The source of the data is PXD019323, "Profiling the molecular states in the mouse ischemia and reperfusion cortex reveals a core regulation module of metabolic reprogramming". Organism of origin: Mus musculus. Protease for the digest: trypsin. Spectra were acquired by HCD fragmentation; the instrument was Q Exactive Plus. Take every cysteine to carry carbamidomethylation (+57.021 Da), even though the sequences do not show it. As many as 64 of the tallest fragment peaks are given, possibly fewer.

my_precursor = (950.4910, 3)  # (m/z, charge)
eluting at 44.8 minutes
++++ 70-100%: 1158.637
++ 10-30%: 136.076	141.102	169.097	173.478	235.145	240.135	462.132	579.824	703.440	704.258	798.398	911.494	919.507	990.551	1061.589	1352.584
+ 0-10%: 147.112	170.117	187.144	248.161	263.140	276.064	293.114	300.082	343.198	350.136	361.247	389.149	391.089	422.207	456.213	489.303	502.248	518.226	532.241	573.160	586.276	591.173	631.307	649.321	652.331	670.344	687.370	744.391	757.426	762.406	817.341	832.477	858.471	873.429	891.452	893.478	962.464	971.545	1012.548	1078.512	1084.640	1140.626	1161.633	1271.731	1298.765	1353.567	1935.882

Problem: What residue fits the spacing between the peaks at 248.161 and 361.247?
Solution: The observed gap, 113.086, agrees with the residue mass of leucine or isoleucine (L/I), 113.084.

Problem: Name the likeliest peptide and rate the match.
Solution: VYEGSILEADCDILIPAASEK[hydroxyisobutyryl]QLTK
Probability: 90%
Next best: n/a

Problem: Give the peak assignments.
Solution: 147.11 = y1 | 248.16 = y2 | 361.25 = y3 | 489.30 = y4 | 703.44 = y5 | 832.48 = y6 | 919.51 = y7 | 990.55 = y8 | 1061.59 = y9 | 1158.64 = y10 | 579.82 = y10++ | 1271.73 = y11 | 263.14 = b2 | 649.32 = b6 | 762.41 = b7 | 891.45 = b8 | 1352.58 = b12 | 1140.63 = y10-H2O | 518.23 = b5-H2O | 631.31 = b6-H2O | 744.39 = b7-H2O | 873.43 = b8-H2O | 235.15 = a2 | 141.10 = int(PA-CO) | 169.10 = int(PA) | 240.14 = int(PAA) | 276.06 = int(DC) | 293.11 = int(YE) | 343.20 = int(K[hydroxyisobutyryl]Q) | 350.14 = int(YEG) | 389.15 = int(CDI) | 456.21 = int(PAASE) | 462.13 = int(ADCD) | 670.34 = int(PAASEK[hydroxyisobutyryl]) | 136.08 = immonium Y

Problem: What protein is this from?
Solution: Glutamate dehydrogenase 1, mitochondrial (Glud1, P26443), residues 366 to 390.

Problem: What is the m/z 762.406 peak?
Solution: m/z: 762.406 | Ion: b7 | Description: the first 7 residues (VYEGSIL), charge 1+

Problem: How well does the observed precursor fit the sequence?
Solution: Calc. m/z 950.4878, error +3.4 ppm.

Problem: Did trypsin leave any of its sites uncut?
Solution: No.